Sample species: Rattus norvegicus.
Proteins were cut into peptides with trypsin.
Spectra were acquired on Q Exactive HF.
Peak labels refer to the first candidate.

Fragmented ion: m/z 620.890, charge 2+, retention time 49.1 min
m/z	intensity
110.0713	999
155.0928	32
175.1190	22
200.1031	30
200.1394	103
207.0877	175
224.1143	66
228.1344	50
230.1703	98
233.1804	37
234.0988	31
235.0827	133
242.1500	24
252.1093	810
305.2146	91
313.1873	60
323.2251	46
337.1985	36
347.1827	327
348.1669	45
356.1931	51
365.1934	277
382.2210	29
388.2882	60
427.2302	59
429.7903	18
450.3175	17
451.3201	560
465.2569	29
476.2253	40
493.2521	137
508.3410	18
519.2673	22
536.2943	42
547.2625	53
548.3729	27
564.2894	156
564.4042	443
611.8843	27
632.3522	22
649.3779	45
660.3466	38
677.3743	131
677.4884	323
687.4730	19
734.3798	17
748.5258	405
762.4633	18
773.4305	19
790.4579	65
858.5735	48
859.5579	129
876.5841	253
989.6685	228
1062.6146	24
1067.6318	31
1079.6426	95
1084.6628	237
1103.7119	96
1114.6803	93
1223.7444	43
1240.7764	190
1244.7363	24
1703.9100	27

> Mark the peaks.
110.0713: imm(H) | 200.1031: int. QA | 200.1394: int. NI-CO | 224.1143: a2 | 228.1344: int. NI | 234.0988: b2-H2O | 235.0827: b2-NH3 | 242.1500: int. IQ | 252.1093: b2 | 305.2146: cleaved tag | 313.1873: int. IQA | 337.1985: a3 | 347.1827: b3-H2O | 348.1669: b3-NH3 | 356.1931: int. NIQ | 365.1934: b3 | 427.2302: int. NIQA | 451.3201: y1 | 465.2569: a4 | 476.2253: b4-NH3 | 493.2521: b4 | 536.2943: a5 | 547.2625: b5-NH3 | 564.2894: b5 | 564.4042: y2 | 611.8843: precursor-H2O++ | 649.3779: a6 | 660.3466: b6-NH3 | 677.3743: b6 | 677.4884: y3 | 748.5258: y4 | 762.4633: a7 | 773.4305: b7-NH3 | 790.4579: b7 | 859.5579: y5-NH3 | 876.5841: y5 | 989.6685: y6 | 1103.7119: y7 | 1240.7764: precursor

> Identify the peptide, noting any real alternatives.
HNIQALLK(tmtpro) - almost certain, 99%

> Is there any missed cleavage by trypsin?
No.

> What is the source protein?
cAMP-dependent protein kinase type I-alpha regulatory subunit (Prkar1a, P09456), residues 25 to 32.